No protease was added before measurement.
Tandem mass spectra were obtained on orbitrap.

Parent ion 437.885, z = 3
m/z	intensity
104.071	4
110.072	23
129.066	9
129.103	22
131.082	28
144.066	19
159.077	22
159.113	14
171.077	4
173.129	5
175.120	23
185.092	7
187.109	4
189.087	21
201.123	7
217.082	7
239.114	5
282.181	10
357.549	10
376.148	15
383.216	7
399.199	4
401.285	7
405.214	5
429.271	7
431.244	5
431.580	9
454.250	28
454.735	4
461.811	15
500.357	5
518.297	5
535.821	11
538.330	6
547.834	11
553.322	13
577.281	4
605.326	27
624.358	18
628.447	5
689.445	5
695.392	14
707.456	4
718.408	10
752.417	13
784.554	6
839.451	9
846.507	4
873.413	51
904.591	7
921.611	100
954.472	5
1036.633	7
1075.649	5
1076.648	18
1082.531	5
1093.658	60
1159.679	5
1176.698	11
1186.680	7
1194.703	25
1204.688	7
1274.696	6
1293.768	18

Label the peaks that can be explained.
175.120 y1 | 383.216 y3 | 454.250 y4 | 553.322 y5 | 624.358 y6 | 695.392 y7 | 752.417 y8 | 839.451 y9 | 954.472 y10 | 1082.531 y12 | 577.281 y13 2+ | 159.077 b2 | 131.082 a2 | 110.072 H immonium

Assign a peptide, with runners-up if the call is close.
SAAGADSGAAVAAHR [high, 99%]

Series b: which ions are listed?
b2.

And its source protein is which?
E3 ubiquitin-protein ligase RNF115 (RNF115, Q9Y4L5), residues 5 to 19.

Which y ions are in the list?
y1, y3, y4, y5, y6, y7, y8, y9, y10, y12 and y13.